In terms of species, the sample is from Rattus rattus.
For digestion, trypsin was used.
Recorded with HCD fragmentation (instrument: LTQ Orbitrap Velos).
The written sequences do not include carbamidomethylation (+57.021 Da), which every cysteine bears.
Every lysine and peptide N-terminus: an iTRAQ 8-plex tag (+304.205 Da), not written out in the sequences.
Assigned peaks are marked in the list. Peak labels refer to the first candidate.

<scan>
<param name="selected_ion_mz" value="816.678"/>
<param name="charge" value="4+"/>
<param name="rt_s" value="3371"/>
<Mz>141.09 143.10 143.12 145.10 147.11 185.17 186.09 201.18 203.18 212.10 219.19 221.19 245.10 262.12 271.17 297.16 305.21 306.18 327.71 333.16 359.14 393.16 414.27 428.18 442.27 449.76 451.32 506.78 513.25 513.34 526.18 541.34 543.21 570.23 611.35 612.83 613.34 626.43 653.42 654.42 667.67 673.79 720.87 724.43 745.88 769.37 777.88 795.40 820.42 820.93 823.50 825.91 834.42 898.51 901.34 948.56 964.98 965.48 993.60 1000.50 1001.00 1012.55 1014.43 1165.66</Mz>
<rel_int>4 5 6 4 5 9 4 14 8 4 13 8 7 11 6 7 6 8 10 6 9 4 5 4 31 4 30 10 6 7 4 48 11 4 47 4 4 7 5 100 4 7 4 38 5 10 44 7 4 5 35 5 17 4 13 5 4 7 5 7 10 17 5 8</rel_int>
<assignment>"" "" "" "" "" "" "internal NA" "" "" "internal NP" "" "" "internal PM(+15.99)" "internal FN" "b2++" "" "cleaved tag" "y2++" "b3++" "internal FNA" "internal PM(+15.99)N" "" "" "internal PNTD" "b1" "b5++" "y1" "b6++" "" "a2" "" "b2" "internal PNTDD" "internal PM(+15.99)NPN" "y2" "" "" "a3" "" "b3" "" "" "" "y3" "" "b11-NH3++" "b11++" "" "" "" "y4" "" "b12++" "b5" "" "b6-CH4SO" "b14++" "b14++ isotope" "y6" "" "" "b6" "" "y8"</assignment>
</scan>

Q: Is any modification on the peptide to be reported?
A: Yes, the peptide bears oxidation on M5.

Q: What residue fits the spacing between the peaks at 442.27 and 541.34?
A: Between the peaks lies a gap of 99.07, matching valine (V), for which the residue mass is 99.07.

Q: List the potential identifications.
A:
1. HVIPM(+15.99)NPNTDDLFNAVGDGIVLCK - 0.99

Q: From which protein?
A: Lymphocyte cytosolic protein 1 (Lcp1, A0A8I6G984, Rattus norvegicus), residues 234 to 257.